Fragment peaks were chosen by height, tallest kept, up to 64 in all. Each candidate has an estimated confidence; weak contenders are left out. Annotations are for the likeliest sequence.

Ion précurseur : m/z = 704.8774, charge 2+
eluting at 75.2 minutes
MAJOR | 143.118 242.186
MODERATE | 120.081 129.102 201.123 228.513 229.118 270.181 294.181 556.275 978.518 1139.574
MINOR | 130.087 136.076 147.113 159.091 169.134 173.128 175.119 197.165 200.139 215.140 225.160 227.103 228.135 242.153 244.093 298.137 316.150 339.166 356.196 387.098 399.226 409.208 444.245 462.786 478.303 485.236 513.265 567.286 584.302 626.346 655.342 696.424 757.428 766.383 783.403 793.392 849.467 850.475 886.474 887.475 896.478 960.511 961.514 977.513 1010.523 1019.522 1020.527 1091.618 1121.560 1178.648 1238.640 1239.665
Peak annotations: a1 (143.118); a2 (242.186); y9 (1139.574); internal VE-CO (201.123); internal VE (229.118); y1-H2O (129.102); y2 (294.181); F immonium (120.081); b2 (270.181); y4 (556.275); y1 (147.113); y5 (655.342); y8 (1010.523); y10 (1238.640); y1-NH3 (130.087); y6-NH3 (766.383); y7 (896.478); y6 (783.403); b3 (399.226); y3 (409.208); y9-H2O (1121.560); internal ENIQ (485.236); internal EN (244.093); internal NI (228.135); internal NI-CO (200.139); b5 (626.346); b4 (513.265)
Best candidate: (cam)-IVENIQVFDFK (strong, 85%)
Precursor mass error: +0.3 ppm; Backbone bonds with an ion: 10 of 10; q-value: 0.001; Order not fixed by the main ion series: none

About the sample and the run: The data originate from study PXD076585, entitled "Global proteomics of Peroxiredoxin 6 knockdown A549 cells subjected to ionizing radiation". The sample was prepared from Homo sapiens. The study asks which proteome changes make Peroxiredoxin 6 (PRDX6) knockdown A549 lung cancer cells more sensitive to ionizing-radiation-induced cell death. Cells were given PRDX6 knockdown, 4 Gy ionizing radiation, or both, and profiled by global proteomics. Sample conditions: strain: A549; material: cells. Proteolysis was carried out with trypsin. The fragmentation method was HCD, and the measurements were made on Orbitrap Exploris 480.